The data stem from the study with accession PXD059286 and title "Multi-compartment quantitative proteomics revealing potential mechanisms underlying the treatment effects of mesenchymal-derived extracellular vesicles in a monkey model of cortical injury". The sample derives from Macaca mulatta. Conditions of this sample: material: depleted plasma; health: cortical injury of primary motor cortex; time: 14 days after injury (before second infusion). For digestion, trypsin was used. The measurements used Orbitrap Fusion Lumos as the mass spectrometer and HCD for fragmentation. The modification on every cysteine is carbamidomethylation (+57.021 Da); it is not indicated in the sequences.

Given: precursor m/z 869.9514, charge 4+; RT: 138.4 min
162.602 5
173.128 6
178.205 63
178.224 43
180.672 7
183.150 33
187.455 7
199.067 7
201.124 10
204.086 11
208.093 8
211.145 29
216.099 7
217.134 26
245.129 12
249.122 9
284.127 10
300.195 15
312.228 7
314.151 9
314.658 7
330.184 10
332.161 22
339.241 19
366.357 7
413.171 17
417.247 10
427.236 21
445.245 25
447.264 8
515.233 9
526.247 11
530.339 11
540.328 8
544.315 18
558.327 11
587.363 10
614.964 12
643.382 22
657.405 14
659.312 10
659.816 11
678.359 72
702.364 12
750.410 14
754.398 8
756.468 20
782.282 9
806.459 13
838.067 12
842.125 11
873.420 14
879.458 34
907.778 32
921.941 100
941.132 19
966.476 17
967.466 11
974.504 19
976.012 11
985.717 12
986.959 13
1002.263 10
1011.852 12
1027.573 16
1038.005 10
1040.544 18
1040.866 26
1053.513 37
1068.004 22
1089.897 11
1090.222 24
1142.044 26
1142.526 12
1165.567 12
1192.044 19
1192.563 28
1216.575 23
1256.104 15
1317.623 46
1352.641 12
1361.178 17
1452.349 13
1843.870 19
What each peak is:
SI-CO internal: 173.13
a2+: 183.15
SI internal: 201.12
b2+: 211.15
y2-NH3+: 245.13
TF internal: 249.12
EPG internal: 284.13
SIV internal: 300.20
IVV internal: 312.23
PFS-H2O internal: 314.15
PFS internal: 332.16
PLK internal: 339.24
b4-H2O+: 427.24
b4+: 445.25
FSIV internal: 447.26
a5+: 530.34
b5-H2O+: 540.33
PFSIV internal: 544.32
b5+: 558.33
y16+++: 614.96
PFSIVV internal: 643.38
b6+: 657.41
y11++: 659.31
y11++ M+1: 659.82
y6+: 678.36
b7+: 756.47
y7+: 806.46
y15++: 873.42
y23+++: 907.78
y16++: 921.94
y8+: 966.48
y27+++: 1040.54
y9+: 1053.51
y18++: 1068.00
y20++: 1192.04
y10+: 1216.58
y21++: 1256.10
y11+: 1317.62
y23-NH3++: 1352.64
y23++: 1361.18
Assignment: LPFSIVVPLKTFYEPGEEITYSCKPGYVSR - almost certain, 99%
Formula: C163H246N36O46S
Intensity explained: 55%
Backbone bonds with an ion: 17 of 29
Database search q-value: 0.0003
Cleavage: one end was not made by the enzyme